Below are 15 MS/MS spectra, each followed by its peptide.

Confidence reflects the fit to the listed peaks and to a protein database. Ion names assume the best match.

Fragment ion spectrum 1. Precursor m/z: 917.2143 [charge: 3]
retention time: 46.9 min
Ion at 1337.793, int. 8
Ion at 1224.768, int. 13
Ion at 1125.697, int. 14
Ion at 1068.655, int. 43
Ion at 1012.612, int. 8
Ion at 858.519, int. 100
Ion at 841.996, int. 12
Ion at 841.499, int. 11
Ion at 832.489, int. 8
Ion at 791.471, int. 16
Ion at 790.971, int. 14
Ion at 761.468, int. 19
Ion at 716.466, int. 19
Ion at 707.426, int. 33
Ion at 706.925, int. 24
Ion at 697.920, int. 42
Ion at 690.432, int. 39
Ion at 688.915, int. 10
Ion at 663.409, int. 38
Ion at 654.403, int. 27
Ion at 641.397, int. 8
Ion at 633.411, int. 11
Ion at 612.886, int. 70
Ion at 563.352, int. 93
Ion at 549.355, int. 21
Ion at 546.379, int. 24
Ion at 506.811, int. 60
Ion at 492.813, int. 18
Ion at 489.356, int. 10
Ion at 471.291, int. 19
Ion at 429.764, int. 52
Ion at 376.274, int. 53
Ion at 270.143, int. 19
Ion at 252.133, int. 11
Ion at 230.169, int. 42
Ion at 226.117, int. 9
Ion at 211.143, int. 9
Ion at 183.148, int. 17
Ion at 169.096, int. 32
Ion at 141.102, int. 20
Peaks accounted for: 376.274 is y(1) | 489.356 is y(2) | 546.379 is y(3) | 633.411 is y(4) | 690.432 is y(5) | 761.468 is y(6) | 858.519 is y(7) | 429.764 is y(7)(2+) | 1068.655 is y(9) | 1337.793 is y(12) | 716.466 is b(2) | 471.291 is b(4)(2+) | 1012.612 is b(5) | 506.811 is b(5)(2+) | 1125.697 is b(6) | 563.352 is b(6)(2+) | 1224.768 is b(7) | 612.886 is b(7)(2+) | 663.409 is b(8)(2+) | 706.925 is b(9)(2+) | 790.971 is b(11)(2+) | 841.499 is b(12)(2+) | 654.403 is b(8)-H2O(2+) | 697.920 is b(9)-H2O(2+) | 832.489 is b(12)-H2O(2+) | 141.102 is PA-CO internal | 169.096 is PA internal | 183.148 is PL-CO internal | 211.143 is PL internal | 226.117 is PQ internal | 252.133 is PAT-H2O internal | 270.143 is PAT internal | 230.169 is whole tag | 707.426 is b(9)(2+) isotope | 791.471 is b(11)(2+) isotope | 841.996 is b(12)(2+) isotope
Best candidate: (+229.16)-EK(+229.16)PQALVTSPATPLPAGSGIK(+229.16)
Probability: 99%
Lower-ranked matches: none found
Mass error: -5.4 ppm; Measured neutral mass: 2748.621 Da

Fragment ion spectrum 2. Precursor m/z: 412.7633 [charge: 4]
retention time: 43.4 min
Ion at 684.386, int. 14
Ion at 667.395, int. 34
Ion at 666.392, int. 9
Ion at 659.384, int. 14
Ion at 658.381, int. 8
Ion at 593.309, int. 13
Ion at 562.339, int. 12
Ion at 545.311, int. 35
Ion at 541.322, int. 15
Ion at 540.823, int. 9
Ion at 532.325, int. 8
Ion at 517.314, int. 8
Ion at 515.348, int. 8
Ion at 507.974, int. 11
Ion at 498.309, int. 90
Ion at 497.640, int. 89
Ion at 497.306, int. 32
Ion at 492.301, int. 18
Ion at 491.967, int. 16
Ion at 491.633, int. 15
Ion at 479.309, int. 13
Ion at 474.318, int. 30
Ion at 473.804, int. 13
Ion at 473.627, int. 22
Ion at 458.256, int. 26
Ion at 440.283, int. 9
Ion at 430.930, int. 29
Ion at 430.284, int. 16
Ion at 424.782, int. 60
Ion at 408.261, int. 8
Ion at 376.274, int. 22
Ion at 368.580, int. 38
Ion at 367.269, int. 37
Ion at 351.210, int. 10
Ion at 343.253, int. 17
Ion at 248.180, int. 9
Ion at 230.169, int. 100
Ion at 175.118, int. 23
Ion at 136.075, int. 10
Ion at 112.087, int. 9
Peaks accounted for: 376.274 is y(1) | 367.269 is y(2)(2+) | 424.782 is y(3)(2+) | 474.318 is y(4)(2+) | 368.580 is y(5)(3+) | 343.253 is b(1) | 430.284 is b(2) | 545.311 is b(3) | 351.210 is b(4)(2+) | 458.256 is b(6)(2+) | 684.386 is b(4)-NH3 | 517.314 is a(3) | 408.261 is parent-H2O(4+) | 112.087 is R-NH3 immonium | 230.169 is whole tag
Best candidate: (+229.16)-LSDRVDK(+229.16)K(+229.16)
Probability: 99%
Lower-ranked matches: none found
Mass error: -2.8 ppm; Measured neutral mass: 1647.024 Da

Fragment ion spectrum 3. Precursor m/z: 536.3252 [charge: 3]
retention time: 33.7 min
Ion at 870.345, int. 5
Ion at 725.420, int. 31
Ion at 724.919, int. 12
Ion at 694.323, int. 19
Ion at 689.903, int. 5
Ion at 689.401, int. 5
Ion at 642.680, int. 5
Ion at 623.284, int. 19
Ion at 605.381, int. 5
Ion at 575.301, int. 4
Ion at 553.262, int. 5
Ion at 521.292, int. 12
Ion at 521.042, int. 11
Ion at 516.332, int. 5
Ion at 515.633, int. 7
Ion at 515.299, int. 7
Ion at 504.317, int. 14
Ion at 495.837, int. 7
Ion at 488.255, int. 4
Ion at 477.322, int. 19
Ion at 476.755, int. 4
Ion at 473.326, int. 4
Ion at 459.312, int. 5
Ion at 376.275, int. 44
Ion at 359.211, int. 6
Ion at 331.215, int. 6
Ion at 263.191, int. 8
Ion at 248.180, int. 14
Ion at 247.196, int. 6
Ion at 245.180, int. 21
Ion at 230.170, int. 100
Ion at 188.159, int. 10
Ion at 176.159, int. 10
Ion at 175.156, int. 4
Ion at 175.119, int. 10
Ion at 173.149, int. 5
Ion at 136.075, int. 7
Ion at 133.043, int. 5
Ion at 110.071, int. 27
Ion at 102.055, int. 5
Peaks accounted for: 376.275 is y(1) | 495.837 is y(5)(2+) | 359.211 is b(1) | 488.255 is b(2) | 331.215 is a(1) | 102.055 is E immonium | 230.170 is whole tag
Best candidate: (+229.16)-EEETGVK(+229.16)K(+229.16)
Probability: 90%
Lower-ranked matches: none found
Mass error: -0.5 ppm; Measured neutral mass: 1605.954 Da

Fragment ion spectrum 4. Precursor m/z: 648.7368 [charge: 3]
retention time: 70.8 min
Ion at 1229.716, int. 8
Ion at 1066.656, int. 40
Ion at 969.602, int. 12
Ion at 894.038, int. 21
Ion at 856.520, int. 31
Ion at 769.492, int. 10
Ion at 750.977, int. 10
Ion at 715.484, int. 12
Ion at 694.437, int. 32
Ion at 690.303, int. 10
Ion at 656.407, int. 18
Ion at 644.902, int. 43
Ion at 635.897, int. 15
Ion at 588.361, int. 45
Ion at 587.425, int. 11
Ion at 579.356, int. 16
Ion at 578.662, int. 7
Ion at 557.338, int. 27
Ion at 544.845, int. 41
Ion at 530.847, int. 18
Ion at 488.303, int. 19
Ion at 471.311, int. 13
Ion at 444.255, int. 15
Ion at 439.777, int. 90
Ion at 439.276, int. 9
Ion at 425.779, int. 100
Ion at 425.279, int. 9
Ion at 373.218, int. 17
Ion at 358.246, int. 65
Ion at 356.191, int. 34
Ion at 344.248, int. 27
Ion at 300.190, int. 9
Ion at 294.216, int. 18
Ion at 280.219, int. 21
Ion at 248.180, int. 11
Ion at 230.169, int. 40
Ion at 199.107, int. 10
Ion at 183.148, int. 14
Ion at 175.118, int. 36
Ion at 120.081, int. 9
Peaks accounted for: 175.118 is y(1) | 373.218 is y(3) | 444.255 is y(4) | 557.338 is y(5) | 656.407 is y(6) | 769.492 is y(7) | 856.520 is y(8) | 969.602 is y(9) | 1066.656 is y(10) | 1229.716 is y(11) | 587.425 is b(1) | 294.216 is b(1)(2+) | 715.484 is b(2) | 358.246 is b(2)(2+) | 439.777 is b(3)(2+) | 488.303 is b(4)(2+) | 544.845 is b(5)(2+) | 588.361 is b(6)(2+) | 644.902 is b(7)(2+) | 694.437 is b(8)(2+) | 750.977 is b(9)(2+) | 356.191 is y(3)-NH3 | 579.356 is b(6)-H2O(2+) | 635.897 is b(7)-H2O(2+) | 199.107 is PT internal | 300.190 is SLV internal | 230.169 is whole tag
Best candidate: (+229.16)-K(+229.16)QYPISLVLAPTR
Probability: 99%
Lower-ranked matches: none found
Mass error: -4.5 ppm; Measured neutral mass: 1943.189 Da

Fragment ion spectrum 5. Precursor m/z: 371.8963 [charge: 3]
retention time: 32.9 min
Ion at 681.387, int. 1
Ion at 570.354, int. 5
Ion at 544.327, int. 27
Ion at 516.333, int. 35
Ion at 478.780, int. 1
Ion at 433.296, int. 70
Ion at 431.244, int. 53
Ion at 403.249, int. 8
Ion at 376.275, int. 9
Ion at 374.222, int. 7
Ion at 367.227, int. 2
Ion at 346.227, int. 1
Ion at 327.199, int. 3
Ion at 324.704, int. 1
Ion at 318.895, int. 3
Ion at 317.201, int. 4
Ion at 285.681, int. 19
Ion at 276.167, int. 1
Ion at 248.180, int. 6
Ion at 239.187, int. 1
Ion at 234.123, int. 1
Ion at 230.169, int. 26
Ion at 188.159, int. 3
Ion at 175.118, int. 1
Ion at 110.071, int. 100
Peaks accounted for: 376.275 is y(1) | 433.296 is y(2) | 570.354 is y(3) | 285.681 is y(3)(2+) | 317.201 is b(1) | 374.222 is b(2) | 431.244 is b(3) | 544.327 is b(4) | 681.387 is b(5) | 346.227 is a(2) | 403.249 is a(3) | 516.333 is a(4) | 110.071 is H immonium | 230.169 is whole tag
Best candidate: (+229.16)-SGGLHGK(+229.16)
Probability: 99%
Lower-ranked matches: none found
Mass error: -3.3 ppm; Measured neutral mass: 1112.667 Da

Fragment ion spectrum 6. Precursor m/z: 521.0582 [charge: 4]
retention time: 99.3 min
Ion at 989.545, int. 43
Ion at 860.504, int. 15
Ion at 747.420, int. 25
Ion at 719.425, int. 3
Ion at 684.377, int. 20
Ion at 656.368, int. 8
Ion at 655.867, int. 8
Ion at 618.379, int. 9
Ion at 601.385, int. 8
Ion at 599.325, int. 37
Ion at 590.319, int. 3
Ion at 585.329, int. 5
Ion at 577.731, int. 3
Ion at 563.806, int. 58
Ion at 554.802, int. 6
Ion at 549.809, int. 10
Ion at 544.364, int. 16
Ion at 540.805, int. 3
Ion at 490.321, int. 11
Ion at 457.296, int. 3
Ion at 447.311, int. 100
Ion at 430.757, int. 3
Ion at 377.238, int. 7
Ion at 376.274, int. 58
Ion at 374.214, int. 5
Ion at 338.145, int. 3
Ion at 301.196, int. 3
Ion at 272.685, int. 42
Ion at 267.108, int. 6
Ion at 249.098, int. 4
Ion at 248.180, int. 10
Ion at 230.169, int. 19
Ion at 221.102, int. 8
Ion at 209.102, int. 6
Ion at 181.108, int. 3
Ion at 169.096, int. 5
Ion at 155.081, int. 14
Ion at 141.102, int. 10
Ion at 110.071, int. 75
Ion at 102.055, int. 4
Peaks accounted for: 376.274 is y(1) | 447.311 is y(2) | 544.364 is y(3) | 272.685 is y(3)(2+) | 601.385 is y(4) | 301.196 is y(4)(2+) | 377.238 is b(1) | 490.321 is b(2) | 618.379 is b(3) | 747.420 is b(4) | 860.504 is b(5) | 989.545 is b(6) | 563.806 is b(7)(2+) | 599.325 is b(8)(2+) | 655.867 is b(9)(2+) | 684.377 is b(10)(2+) | 554.802 is b(7)-H2O(2+) | 590.319 is b(8)-H2O(2+) | 719.425 is a(4) | 141.102 is PA-CO internal | 155.081 is GP internal | 169.096 is PA internal | 181.108 is HA-CO internal | 209.102 is HA internal | 249.098 is EH-H2O internal | 267.108 is EH internal | 338.145 is EHA internal | 102.055 is E immonium | 110.071 is H immonium | 230.169 is whole tag | 656.368 is b(9)(2+) isotope
Best candidate: (+229.16)-FIQEIEHALGLGPAK(+229.16)
Probability: 99%
Lower-ranked matches: none found
Mass error: -2.4 ppm; Measured neutral mass: 2080.204 Da

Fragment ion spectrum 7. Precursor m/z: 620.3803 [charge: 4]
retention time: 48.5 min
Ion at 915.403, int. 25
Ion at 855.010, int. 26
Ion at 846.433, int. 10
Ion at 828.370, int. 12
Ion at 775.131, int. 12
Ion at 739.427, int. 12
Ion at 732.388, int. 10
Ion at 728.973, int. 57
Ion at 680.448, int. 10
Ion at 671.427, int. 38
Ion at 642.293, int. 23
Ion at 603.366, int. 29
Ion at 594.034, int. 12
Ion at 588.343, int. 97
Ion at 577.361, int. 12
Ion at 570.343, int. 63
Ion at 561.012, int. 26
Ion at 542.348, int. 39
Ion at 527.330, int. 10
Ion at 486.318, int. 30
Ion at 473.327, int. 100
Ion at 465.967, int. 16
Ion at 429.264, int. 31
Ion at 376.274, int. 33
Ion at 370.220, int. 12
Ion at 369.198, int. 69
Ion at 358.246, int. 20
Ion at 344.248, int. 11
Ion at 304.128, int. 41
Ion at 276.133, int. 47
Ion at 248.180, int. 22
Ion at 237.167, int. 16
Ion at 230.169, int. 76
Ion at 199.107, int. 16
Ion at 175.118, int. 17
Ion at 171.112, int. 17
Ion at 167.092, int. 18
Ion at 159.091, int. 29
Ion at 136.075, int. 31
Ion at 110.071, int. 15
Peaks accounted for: 376.274 is y(1) | 473.327 is y(2) | 237.167 is y(2)(2+) | 671.427 is y(4) | 358.246 is b(2)(2+) | 465.967 is b(6)(3+) | 527.330 is b(8)(3+) | 855.010 is b(9)(2+) | 570.343 is b(9)(3+) | 603.366 is b(10)(3+) | 230.169 is whole tag
Best candidate: (+229.16)-K(+229.16)QPPK(+229.16)EPSEVPTPK(+229.16)
Probability: 99%
Lower-ranked matches: none found
Mass error: -4.3 ppm; Measured neutral mass: 2477.492 Da

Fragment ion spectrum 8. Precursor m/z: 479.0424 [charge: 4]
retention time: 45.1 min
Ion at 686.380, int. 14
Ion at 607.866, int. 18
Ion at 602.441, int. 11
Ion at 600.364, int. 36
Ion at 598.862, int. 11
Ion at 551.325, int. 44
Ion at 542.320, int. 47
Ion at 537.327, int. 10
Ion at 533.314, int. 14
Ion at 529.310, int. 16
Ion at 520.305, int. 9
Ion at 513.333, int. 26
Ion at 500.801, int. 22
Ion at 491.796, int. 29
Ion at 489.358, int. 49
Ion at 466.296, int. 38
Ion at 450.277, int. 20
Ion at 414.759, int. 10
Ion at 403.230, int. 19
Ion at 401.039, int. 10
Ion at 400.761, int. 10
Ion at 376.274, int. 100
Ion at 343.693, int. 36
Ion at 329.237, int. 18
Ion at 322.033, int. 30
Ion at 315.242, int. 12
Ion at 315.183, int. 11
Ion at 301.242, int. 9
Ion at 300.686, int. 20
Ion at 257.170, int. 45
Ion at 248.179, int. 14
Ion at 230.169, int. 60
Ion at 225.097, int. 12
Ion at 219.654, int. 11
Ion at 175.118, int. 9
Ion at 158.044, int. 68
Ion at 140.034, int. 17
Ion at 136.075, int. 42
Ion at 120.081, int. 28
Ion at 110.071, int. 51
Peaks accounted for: 376.274 is y(1) | 513.333 is y(2) | 257.170 is y(2)(2+) | 600.364 is y(3) | 300.686 is y(3)(2+) | 414.759 is b(5)(2+) | 450.277 is b(6)(2+) | 500.801 is b(7)(2+) | 551.325 is b(8)(2+) | 607.866 is b(9)(2+) | 491.796 is b(7)-H2O(2+) | 542.320 is b(8)-H2O(2+) | 598.862 is b(9)-H2O(2+) | 225.097 is SH internal | 110.071 is H immonium | 230.169 is whole tag
Best candidate: (+229.16)-RLESIATTLVSHK(+229.16)
Probability: 99%
Lower-ranked matches: none found
Mass error: -5.6 ppm; Measured neutral mass: 1912.140 Da

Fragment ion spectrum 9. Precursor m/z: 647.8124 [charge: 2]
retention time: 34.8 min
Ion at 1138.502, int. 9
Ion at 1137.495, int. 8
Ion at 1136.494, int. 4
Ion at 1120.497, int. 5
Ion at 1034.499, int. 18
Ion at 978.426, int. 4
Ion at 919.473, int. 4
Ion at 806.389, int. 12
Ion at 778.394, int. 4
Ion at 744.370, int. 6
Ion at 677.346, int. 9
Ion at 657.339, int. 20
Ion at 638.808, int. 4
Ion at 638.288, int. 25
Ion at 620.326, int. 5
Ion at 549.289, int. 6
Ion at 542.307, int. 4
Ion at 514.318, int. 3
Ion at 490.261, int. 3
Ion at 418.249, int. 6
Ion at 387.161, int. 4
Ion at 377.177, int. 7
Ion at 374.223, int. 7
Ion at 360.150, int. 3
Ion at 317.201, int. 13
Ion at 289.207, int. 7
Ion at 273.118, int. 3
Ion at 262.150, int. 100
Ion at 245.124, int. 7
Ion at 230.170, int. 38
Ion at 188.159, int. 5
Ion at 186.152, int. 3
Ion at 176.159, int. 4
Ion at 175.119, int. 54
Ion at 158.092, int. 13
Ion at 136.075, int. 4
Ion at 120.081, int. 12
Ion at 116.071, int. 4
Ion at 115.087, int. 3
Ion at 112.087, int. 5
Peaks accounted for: 175.119 is y(1) | 638.288 is y(5) | 978.426 is y(9) | 317.201 is b(1) | 374.223 is b(2) | 542.307 is b(4) | 657.339 is b(5) | 744.370 is b(6) | 1120.497 is b(9) | 158.092 is y(1)-NH3 | 273.118 is y(2)-NH3 | 387.161 is y(3)-NH3 | 289.207 is a(1) | 514.318 is a(4) | 638.808 is parent-H2O(2+) | 112.087 is R-NH3 immonium | 120.081 is F immonium | 230.170 is whole tag
Best candidate: (+229.16)-SGPADSFNDR
Probability: 99%
Lower-ranked matches: none found
Mass error: -3.8 ppm; Measured neutral mass: 1293.610 Da

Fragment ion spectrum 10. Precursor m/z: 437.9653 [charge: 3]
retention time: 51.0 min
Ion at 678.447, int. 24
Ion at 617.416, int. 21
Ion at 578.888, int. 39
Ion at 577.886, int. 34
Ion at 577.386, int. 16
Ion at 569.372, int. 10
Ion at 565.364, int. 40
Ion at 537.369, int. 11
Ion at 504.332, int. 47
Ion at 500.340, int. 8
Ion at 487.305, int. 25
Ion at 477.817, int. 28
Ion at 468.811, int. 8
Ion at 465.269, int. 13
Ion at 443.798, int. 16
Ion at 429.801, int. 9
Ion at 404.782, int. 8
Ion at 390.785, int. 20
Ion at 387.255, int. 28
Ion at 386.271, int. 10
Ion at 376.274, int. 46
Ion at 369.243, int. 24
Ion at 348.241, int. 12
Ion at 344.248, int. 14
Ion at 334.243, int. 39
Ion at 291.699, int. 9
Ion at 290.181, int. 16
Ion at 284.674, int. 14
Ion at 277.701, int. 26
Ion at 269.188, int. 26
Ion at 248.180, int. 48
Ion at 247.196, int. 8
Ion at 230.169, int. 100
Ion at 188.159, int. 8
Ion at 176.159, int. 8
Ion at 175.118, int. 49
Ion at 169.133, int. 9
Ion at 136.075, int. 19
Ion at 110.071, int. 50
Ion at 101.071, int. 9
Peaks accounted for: 376.274 is y(1) | 504.332 is y(2) | 617.416 is y(3) | 386.271 is b(1) | 291.699 is b(3)(2+) | 348.241 is b(4)(2+) | 404.782 is b(5)(2+) | 468.811 is b(6)(2+) | 487.305 is y(2)-NH3 | 565.364 is b(3)-NH3 | 678.447 is b(4)-NH3 | 101.071 is Q immonium | 230.169 is whole tag
Best candidate: (+229.16)-RPVLLQK(+229.16)
Probability: 99%
Lower-ranked matches: none found
Mass error: -4.8 ppm; Measured neutral mass: 1310.874 Da

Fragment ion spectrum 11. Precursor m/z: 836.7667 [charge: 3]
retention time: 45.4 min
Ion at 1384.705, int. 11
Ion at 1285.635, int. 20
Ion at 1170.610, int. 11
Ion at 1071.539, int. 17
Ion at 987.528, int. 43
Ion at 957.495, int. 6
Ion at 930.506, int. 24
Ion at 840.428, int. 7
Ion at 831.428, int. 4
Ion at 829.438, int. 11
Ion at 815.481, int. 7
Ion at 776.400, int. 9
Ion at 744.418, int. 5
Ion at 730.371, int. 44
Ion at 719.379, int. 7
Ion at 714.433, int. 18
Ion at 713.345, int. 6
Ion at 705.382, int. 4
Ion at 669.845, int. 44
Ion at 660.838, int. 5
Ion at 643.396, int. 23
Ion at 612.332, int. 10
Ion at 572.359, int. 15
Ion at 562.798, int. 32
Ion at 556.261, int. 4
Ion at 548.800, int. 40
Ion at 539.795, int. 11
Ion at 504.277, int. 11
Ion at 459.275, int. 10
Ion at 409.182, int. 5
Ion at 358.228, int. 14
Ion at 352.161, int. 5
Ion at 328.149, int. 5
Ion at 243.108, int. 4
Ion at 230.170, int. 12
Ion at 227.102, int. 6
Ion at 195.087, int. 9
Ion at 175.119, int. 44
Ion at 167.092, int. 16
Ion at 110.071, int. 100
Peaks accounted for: 175.119 is y(1) | 504.277 is y(4) | 730.371 is y(6) | 829.438 is y(7) | 957.495 is y(8) | 1071.539 is y(9) | 1170.610 is y(10) | 1285.635 is y(11) | 1384.705 is y(12) | 358.228 is b(1) | 459.275 is b(2) | 572.359 is b(3) | 643.396 is b(4) | 714.433 is b(5) | 815.481 is b(6) | 930.506 is b(7) | 987.528 is b(8) | 562.798 is b(9)(2+) | 612.332 is b(10)(2+) | 669.845 is b(11)(2+) | 719.379 is b(12)(2+) | 776.400 is b(13)(2+) | 840.428 is b(14)(2+) | 713.345 is y(6)-NH3 | 660.838 is b(11)-H2O(2+) | 831.428 is b(14)-H2O(2+) | 167.092 is GH-CO internal | 195.087 is GH internal | 227.102 is PE internal | 243.108 is NQ internal | 328.149 is PET internal | 352.161 is HVD internal | 409.182 is DGHV internal | 556.261 is PETLD internal | 110.071 is H immonium | 230.170 is whole tag
Best candidate: (+229.16)-QTLAATDGHVDVNQVPETLDR
Probability: 99%
Lower-ranked matches: none found
Mass error: -1.4 ppm; Measured neutral mass: 2507.278 Da

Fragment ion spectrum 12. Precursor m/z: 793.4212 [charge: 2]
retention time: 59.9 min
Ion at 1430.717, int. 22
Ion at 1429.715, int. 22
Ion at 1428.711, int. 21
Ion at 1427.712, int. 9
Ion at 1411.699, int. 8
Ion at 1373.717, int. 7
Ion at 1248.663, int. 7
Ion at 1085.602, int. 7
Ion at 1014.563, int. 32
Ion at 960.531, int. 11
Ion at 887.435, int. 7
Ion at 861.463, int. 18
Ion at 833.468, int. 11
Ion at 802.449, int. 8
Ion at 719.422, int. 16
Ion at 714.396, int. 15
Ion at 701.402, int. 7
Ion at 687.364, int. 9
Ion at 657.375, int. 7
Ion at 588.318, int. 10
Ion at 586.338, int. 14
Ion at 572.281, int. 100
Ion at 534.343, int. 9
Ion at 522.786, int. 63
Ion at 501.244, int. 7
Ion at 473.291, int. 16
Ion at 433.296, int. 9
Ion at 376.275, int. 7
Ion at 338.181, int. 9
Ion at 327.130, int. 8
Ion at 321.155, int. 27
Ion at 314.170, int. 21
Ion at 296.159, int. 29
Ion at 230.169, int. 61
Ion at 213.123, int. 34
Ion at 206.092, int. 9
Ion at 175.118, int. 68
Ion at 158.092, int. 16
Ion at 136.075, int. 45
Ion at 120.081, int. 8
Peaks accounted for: 175.118 is y(1) | 338.181 is y(2) | 501.244 is y(3) | 572.281 is y(4) | 522.786 is y(6)(2+) | 1373.717 is y(9) | 687.364 is y(9)(2+) | 213.123 is b(2) | 314.170 is b(3) | 1014.563 is b(7) | 1085.602 is b(8) | 1248.663 is b(9) | 158.092 is y(1)-NH3 | 321.155 is y(2)-NH3 | 296.159 is b(3)-H2O | 473.291 is DK(+229.16) internal | 588.318 is DK(+229.16)D internal | 701.402 is LDK(+229.16)D internal | 136.075 is Y immonium | 230.169 is whole tag
Best candidate: (+42.01)-AVTLDK(+229.16)DAYYR
Probability: 99%
Lower-ranked matches: none found
Mass error: -4.5 ppm; Measured neutral mass: 1584.828 Da

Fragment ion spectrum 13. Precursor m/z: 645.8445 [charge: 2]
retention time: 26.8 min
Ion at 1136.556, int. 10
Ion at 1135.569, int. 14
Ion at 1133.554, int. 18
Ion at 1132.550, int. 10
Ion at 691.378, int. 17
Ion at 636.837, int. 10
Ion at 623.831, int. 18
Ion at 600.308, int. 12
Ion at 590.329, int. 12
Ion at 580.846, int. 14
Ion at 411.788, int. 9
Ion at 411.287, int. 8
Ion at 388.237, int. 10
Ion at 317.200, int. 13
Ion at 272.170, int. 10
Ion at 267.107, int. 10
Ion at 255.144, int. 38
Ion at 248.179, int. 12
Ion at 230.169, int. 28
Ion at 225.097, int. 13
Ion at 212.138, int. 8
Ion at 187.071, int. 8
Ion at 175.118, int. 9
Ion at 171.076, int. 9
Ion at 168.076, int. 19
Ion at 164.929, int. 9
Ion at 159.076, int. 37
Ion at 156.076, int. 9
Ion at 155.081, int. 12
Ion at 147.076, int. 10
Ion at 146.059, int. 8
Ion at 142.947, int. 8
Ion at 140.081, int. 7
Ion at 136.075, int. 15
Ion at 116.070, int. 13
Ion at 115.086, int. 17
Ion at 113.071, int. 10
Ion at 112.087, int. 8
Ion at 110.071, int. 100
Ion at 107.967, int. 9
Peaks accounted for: 175.118 is y(1) | 272.170 is y(2) | 600.308 is y(6) | 317.200 is b(1) | 388.237 is b(2) | 590.329 is b(4) | 691.378 is b(5) | 255.144 is y(2)-NH3 | 636.837 is parent-H2O(2+) | 112.087 is R-NH3 immonium | 230.169 is whole tag
Best candidate: (+229.16)-SATTTPSGSPR
Probability: 99%
Lower-ranked matches: none found
Mass error: -2.6 ppm; Measured neutral mass: 1289.674 Da

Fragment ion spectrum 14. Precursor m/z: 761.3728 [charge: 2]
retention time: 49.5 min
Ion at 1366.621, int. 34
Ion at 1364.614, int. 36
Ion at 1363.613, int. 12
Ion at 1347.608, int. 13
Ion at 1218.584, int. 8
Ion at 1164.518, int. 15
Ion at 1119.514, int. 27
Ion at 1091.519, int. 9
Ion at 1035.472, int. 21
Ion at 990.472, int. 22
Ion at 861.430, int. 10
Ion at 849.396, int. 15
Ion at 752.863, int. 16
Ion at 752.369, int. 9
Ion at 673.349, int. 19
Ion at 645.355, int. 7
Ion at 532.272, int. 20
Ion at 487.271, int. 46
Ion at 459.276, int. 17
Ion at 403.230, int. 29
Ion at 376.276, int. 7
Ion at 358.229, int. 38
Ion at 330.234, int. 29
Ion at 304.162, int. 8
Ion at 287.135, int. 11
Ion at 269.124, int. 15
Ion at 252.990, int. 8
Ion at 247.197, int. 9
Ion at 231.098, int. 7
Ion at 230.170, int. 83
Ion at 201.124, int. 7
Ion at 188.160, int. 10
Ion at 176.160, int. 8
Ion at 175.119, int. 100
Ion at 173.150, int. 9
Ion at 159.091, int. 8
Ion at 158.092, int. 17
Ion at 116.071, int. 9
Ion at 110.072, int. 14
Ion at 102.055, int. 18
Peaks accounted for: 175.119 is y(1) | 304.162 is y(2) | 403.230 is y(3) | 532.272 is y(4) | 849.396 is y(7) | 1035.472 is y(8) | 1164.518 is y(9) | 358.229 is b(1) | 487.271 is b(2) | 673.349 is b(3) | 861.430 is b(5) | 990.472 is b(6) | 1119.514 is b(7) | 1218.584 is b(8) | 158.092 is y(1)-NH3 | 287.135 is y(2)-NH3 | 330.234 is a(1) | 459.276 is a(2) | 645.355 is a(3) | 1091.519 is a(7) | 752.369 is parent-H2O(2+) | 752.863 is parent-NH3(2+) | 231.098 is TE internal | 102.055 is E immonium | 159.091 is W immonium | 230.170 is whole tag
Best candidate: (+229.16)-QEWSTEEVER
Probability: 99%
Lower-ranked matches: none found
Mass error: +0.0 ppm; Measured neutral mass: 1520.731 Da

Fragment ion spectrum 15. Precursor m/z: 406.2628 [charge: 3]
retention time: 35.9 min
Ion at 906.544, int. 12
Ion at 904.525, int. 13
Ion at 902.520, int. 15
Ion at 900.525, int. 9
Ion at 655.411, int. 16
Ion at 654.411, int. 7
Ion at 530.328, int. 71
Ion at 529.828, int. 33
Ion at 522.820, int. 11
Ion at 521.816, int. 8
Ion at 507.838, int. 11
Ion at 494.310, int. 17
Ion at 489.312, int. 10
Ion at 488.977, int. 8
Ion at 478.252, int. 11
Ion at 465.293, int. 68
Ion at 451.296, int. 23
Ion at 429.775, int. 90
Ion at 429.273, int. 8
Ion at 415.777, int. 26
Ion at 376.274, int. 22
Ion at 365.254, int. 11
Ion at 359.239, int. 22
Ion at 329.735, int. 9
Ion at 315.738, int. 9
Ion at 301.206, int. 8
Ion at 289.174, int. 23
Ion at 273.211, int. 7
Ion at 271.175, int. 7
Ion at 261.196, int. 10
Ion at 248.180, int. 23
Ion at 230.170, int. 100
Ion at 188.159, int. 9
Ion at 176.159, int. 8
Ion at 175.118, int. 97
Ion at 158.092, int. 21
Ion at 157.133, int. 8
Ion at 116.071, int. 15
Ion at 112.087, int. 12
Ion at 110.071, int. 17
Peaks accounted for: 175.118 is y(1) | 359.239 is y(3) | 301.206 is b(1) | 329.735 is b(2)(2+) | 365.254 is b(3)(2+) | 429.775 is b(4)(2+) | 465.293 is b(5)(2+) | 158.092 is y(1)-NH3 | 271.175 is y(2)-NH3 | 273.211 is a(1) | 112.087 is R-NH3 immonium | 230.170 is whole tag
Best candidate: (+229.16)-AK(+229.16)AEAIR
Probability: 98%
Lower-ranked matches: none found
Mass error: -3.2 ppm; Measured neutral mass: 1215.767 Da

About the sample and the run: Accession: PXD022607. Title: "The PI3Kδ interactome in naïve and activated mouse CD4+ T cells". The sample analysed here came from Mus musculus. Conditions of this sample: material: CD4+ T cell blasts; extract: streptavidin affinity purification; mixed: p110δ-AviTag vs control pull-down, unstimulated vs TCR-stimulated. Protease: trypsin. Peptides were fragmented with HCD and the spectra were recorded on Q Exactive Plus.